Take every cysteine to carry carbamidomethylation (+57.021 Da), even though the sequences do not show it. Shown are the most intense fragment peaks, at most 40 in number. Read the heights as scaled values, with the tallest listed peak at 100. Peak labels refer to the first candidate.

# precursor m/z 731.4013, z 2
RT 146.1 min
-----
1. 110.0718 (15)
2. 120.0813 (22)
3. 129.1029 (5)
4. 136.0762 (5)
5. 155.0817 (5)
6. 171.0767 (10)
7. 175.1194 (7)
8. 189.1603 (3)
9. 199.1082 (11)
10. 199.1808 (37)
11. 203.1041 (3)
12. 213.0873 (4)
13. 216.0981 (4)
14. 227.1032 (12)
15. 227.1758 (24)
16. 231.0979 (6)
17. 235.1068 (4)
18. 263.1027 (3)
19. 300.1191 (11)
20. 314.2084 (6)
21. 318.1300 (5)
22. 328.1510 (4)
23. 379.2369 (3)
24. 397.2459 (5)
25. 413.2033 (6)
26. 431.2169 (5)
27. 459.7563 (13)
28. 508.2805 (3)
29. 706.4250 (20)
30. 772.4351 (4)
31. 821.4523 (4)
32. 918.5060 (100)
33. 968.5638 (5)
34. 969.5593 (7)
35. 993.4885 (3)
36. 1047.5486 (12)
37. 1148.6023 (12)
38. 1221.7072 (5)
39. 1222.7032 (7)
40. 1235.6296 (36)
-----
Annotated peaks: y1 +R 175.1194 | y6 706.4250 | y7 +D 821.4523 | y8 +P 918.5060 | y8²⁺ 459.7563 | y9 +E 1047.5486 | y10 +T 1148.6023 | y11 +S 1235.6296 | b2 +LL 227.1758 | b3 +S 314.2084 | b4-H2O 397.2459 | a2 199.1808 | int. EP-CO 199.1082 | int. TE-CO 203.1041 | int. PD 213.0873 | int. EP 227.1032 | int. TE 231.0979 | int. STE-H2O 300.1191 | int. STE 318.1300 | int. TEP 328.1510 | int. LSTE 431.2169 | imm F 120.0813
Candidates: {"LLSTEPDGTFLLR": 0.99}
Modified residues: none | Precursor mass error: +0.4 ppm | Explained intensity: 78% | From protein: Signal transducer and activator of transcription (STAT6, A0A8V1A4W2) | Residues: 685-697 | Organism: Gallus gallus | Order taken from the database: G8-L12

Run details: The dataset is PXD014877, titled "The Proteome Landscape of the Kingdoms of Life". Recorded for this sample: organism: Gallus gallus; fraction: high-pH fraction 7. Proteolytic enzyme: trypsin. Note that the data were acquired on Q Exactive with HCD fragmentation.